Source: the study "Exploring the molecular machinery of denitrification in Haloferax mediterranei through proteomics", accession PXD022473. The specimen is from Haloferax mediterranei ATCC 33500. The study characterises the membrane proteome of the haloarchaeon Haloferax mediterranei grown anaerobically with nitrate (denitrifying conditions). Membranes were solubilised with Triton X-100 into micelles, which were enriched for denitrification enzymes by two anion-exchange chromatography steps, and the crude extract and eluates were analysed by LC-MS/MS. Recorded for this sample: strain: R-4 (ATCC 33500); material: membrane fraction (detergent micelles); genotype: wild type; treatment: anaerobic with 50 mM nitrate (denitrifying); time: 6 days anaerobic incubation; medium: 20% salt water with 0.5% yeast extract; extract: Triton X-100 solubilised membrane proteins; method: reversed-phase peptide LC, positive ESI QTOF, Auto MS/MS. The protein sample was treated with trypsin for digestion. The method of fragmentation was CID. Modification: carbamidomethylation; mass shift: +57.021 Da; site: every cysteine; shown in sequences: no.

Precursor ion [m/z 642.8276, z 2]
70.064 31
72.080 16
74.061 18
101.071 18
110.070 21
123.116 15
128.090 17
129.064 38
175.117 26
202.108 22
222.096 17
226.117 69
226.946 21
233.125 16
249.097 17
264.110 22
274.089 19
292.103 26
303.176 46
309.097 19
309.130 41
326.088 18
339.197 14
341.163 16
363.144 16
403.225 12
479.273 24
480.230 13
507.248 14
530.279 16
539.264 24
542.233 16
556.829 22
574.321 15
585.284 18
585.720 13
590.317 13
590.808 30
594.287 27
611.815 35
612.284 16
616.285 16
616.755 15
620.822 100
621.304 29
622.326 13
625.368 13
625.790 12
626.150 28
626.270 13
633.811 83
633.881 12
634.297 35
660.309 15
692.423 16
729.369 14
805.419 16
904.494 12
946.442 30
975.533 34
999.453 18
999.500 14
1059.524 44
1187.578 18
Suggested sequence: PQLGQTGYHQR (0.99)
Mods: none; Chemical formula: C55H85N19O17; Calculated monoisotopic mass: 1283.6371 Da; Intensity explained: 34%; Bonds covered: 6 of 10; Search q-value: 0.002; Protein match: Large ribosomal subunit protein uL3 (rplC, I3R7Q9); Residues: 253-263; Organism: Haloferax mediterranei; Neutral mass: 1283.641 Da; Order taken from the database: G4-T6, G7-H9
Marked peaks: y1 (175.117); y2 (303.176); y5 (660.309); y8 (946.442); y9 (1059.524); y10 (1187.578); y10^2 (594.287); b2 (226.117); b3 (339.197); y10-H2O^2 (585.284); b5-NH3 (507.248); precursor-H2O^2 (633.811); precursor-NH3^2 (634.297); imm(P) (70.064); imm(Q) (101.071); imm(H) (110.070)